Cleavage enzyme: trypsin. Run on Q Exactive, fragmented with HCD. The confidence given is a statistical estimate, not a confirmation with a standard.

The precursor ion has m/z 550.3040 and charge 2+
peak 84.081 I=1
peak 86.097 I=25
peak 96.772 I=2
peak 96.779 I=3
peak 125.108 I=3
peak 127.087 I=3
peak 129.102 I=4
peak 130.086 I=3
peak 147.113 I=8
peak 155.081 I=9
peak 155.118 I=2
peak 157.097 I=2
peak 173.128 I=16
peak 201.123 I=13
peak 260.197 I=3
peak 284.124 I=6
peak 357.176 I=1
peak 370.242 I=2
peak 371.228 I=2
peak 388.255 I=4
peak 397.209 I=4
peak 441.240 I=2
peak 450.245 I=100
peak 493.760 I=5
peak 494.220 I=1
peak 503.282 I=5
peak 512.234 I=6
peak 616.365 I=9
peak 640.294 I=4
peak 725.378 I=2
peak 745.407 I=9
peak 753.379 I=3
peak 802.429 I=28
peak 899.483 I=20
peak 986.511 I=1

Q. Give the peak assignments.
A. [(84.08, "imm. K-NH3"), (86.10, "imm. L/I"), (127.09, "internal PG-CO"), (129.10, "y1-H2O"), (130.09, "y1-NH3"), (147.11, "y1"), (155.08, "internal PG"), (173.13, "a2"), (201.12, "b2"), (260.20, "y2"), (284.12, "internal PGE"), (357.18, "internal LDQ"), (370.24, "y3-H2O"), (371.23, "y3-NH3"), (388.26, "y3"), (397.21, "internal PGEL"), (441.24, "y8-H2O^2"), (450.25, "y8^2"), (493.76, "y9^2"), (503.28, "y4"), (512.23, "internal PGELD"), (616.37, "y5"), (640.29, "internal PGELDQ"), (745.41, "y6"), (802.43, "y7"), (899.48, "y8"), (986.51, "y9")]

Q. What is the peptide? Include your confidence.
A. LSPGELDQIK, almost certain

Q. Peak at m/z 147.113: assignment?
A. The peak at m/z 147.113 belongs to y1, i.e. the last residue (K), charge 1+.

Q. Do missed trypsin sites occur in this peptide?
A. No missed cleavages.

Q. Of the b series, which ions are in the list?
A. b2.